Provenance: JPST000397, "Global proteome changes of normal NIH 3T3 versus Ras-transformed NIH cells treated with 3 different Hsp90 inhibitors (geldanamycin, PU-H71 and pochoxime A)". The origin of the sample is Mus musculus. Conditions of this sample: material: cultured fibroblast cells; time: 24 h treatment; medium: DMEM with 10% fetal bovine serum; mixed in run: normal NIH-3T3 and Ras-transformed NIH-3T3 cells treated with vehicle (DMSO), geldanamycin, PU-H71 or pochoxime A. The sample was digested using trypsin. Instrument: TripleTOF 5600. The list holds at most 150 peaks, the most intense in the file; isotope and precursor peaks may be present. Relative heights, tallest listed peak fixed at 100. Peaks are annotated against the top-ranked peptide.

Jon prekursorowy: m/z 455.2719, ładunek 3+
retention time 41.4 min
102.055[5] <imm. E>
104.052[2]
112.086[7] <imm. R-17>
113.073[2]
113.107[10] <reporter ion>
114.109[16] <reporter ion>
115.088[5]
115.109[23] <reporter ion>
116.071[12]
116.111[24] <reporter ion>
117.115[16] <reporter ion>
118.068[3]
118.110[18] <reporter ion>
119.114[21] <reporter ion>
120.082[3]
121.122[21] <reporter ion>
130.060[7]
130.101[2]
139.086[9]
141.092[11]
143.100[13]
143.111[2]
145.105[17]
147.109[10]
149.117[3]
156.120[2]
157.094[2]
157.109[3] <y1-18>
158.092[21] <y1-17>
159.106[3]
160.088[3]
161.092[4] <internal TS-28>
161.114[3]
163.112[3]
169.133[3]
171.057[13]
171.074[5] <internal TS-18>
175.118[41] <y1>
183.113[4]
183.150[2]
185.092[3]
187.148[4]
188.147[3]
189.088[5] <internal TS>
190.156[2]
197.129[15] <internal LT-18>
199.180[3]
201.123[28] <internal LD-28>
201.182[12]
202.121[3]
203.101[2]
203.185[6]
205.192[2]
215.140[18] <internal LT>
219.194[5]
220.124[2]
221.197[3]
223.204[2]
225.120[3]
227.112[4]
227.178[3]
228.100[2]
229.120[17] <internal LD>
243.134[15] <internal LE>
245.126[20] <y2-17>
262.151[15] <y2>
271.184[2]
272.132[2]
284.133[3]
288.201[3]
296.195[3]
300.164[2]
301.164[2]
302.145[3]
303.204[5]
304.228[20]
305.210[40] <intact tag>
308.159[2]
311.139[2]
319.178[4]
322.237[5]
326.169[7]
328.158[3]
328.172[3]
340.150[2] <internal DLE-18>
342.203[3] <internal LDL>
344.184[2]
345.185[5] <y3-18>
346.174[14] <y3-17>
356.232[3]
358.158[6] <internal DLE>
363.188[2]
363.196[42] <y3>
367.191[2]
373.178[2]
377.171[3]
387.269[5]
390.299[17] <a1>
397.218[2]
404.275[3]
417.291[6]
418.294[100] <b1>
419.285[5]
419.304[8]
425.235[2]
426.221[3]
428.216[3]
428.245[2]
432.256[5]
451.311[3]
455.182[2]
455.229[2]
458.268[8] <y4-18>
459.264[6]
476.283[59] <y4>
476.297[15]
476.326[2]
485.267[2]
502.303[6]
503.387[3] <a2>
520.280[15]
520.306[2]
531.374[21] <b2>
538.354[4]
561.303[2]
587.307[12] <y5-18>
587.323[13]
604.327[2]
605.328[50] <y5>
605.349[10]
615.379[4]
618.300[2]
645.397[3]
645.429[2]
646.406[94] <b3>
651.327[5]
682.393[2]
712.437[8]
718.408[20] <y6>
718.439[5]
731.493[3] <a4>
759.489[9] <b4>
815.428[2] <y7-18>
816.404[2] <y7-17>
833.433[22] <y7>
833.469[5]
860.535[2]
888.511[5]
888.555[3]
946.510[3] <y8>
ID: (itraq8)-LLDLELTSR (prob. 0.99)
Mods: an iTRAQ 8-plex tag on the N-terminus
Molecular formula: C53[13C]7H106N15[15N]O19
Calculated monoisotopic mass: 1362.8025 Da
Precursor mass error: -6.3 ppm
Intensity explained: 66%
Source protein: Small ribosomal subunit protein bS1m (Mrps28, Q9CY16)
Protein's organism: Mus musculus
Order not shown by the fragments: none